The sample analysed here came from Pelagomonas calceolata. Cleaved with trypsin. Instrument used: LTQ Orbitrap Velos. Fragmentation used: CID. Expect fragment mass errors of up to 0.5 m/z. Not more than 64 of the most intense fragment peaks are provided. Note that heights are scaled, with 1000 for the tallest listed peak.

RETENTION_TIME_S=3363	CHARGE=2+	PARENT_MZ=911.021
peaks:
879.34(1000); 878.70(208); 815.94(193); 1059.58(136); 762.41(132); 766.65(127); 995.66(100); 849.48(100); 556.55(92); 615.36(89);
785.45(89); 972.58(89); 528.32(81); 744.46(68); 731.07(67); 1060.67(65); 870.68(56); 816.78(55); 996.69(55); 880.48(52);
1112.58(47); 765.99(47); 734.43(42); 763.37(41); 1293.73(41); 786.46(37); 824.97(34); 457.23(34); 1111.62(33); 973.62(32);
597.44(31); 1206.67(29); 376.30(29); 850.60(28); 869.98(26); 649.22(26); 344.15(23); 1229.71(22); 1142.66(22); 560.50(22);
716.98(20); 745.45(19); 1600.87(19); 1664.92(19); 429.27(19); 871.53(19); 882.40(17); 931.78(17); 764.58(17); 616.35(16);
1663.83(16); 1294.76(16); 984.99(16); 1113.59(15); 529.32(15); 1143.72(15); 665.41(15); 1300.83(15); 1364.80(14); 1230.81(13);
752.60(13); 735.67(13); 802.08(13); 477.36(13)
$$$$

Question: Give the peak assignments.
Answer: 344.15 is b1 | 376.30 is y1 | 429.27 is a2 | 457.23 is b2 | 477.36 is y2 | 528.32 is b3 | 529.32 is b3 13C | 597.44 is b4-18 | 615.36 is b4 | 616.35 is b4 13C | 744.46 is b5-18 | 762.41 is b5 | 763.37 is b5 13C | 849.48 is y6 | 850.60 is y6 13C | 972.58 is b7 | 973.62 is b7 13C | 1059.58 is y8 | 1060.67 is y8 13C | 1206.67 is y9 | 1293.73 is y10 | 1294.76 is y10 13C

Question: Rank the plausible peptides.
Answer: (+229.16)-NLASFPLPGAM(+15.99)TK(+229.16)
Assignment confidence: secure

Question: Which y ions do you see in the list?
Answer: y1, y2, y6, y8, y9 and y10.

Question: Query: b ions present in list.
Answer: b1, b2, b3, b4, b5 and b7.

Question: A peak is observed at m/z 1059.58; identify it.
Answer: m/z 1059.58 is assigned as y8, that is, the last 8 residues (PLPGAMTK), charge 1+.

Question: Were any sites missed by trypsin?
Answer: None.